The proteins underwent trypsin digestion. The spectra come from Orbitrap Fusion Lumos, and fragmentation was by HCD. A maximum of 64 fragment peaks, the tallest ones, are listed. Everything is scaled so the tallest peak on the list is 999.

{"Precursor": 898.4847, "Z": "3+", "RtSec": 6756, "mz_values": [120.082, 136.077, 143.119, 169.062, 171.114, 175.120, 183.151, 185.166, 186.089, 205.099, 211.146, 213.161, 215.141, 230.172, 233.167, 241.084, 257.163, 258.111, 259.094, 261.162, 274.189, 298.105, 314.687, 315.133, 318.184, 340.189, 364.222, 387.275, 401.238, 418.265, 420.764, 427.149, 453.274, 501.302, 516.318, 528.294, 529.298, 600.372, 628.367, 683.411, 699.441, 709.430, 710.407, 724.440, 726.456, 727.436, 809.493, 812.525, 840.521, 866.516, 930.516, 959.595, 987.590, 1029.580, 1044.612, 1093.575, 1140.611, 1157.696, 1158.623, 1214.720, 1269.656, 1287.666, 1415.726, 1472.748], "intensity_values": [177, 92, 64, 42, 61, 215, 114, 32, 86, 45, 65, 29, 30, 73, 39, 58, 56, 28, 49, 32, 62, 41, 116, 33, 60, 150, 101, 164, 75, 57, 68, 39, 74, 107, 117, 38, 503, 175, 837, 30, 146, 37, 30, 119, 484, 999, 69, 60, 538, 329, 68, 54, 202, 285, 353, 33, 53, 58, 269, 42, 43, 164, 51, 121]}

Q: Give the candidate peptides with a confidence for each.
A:
#1 [TMT6plex]-GNQVVIFGLGQEEYGM[Oxidation]PIEIVR | 99%

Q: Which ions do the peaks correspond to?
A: imm. F at 120.08, imm. Y at 136.08, int(GL-28) at 143.12, int(GL) at 171.11, y(1) at 175.12, int(PI-28) at 183.15, int(VI-28) at 185.17, int(GQ) at 186.09, int(FG) at 205.10, int(PI) at 211.15, int(VI) at 213.16, tag ion at 230.17, int(IF-28) at 233.17, int(EE-18) at 241.08, y(2)-17 at 257.16, int(QE) at 258.11, int(EE) at 259.09, int(IF) at 261.16, y(2) at 274.19, int(GQE) at 315.13, int(IFG) at 318.18, int(PIE) at 340.19, y(3) at 387.28, b(2) at 401.24, int(PIEI) at 453.27, a(3) at 501.30, y(4) at 516.32, b(3) at 529.30, a(4) at 600.37, b(4) at 628.37, a(5) at 699.44, b(5)-18 at 709.43, b(5)-17 at 710.41, y(6) at 726.46, b(5) at 727.44, y(7)-64 at 809.49, a(6) at 812.53, b(6) at 840.52, y(8)-64 at 866.52, y(8) at 930.52, a(7) at 959.60, b(7) at 987.59, y(9)-64 at 1029.58, b(8) at 1044.61, y(9) at 1093.58, b(9) at 1157.70, y(10)-64 at 1158.62, b(10) at 1214.72, y(11)-64 at 1287.67, y(12)-64 at 1415.73, y(13)-64 at 1472.75

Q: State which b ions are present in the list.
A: b2, b3, b4, b5, b6, b7, b8, b9 and b10.